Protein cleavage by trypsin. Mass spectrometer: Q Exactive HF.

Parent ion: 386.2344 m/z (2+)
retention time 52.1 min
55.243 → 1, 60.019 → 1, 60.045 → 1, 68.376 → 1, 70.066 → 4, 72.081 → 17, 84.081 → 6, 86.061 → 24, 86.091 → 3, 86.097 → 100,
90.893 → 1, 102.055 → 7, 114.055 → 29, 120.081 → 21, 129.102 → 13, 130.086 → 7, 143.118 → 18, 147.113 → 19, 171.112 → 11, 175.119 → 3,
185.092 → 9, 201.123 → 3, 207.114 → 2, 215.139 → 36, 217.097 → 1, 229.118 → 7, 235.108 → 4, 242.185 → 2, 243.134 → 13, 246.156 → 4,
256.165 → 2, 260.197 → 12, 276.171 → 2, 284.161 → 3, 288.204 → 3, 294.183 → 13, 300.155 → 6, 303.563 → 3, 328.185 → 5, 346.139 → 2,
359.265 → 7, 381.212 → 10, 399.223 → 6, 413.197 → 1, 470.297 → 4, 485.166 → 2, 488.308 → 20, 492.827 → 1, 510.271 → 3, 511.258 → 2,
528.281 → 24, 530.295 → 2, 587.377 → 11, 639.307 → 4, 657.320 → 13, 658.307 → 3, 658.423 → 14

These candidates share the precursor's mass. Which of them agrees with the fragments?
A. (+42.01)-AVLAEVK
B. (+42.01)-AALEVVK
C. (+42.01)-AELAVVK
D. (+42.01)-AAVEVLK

The answer is (+42.01)-AAVEVLK, option D. For the b and y ions, the match counts are 3 for A, 5 for B, 3 for C and 8 for D.

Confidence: confident, 99%
Assigned peaks:
m/z 72.081: imm V
m/z 84.081: imm K-NH3
m/z 86.061: a1+
m/z 86.097: imm L/I
m/z 102.055: imm E
m/z 114.055: b1+
m/z 129.102: y1-H2O+
m/z 130.086: y1-NH3+
m/z 143.118: AV-CO internal
m/z 147.113: y1+
m/z 171.112: AV internal
m/z 185.092: b2+
m/z 201.123: VE-CO internal
m/z 229.118: VE internal
m/z 242.185: y2-H2O+
m/z 256.165: a3+
m/z 260.197: y2+
m/z 284.161: b3+
m/z 300.155: AVE internal
m/z 328.185: VEV internal
m/z 359.265: y3+
m/z 399.223: AVEV internal
m/z 470.297: y4-H2O+
m/z 488.308: y4+
m/z 587.377: y5+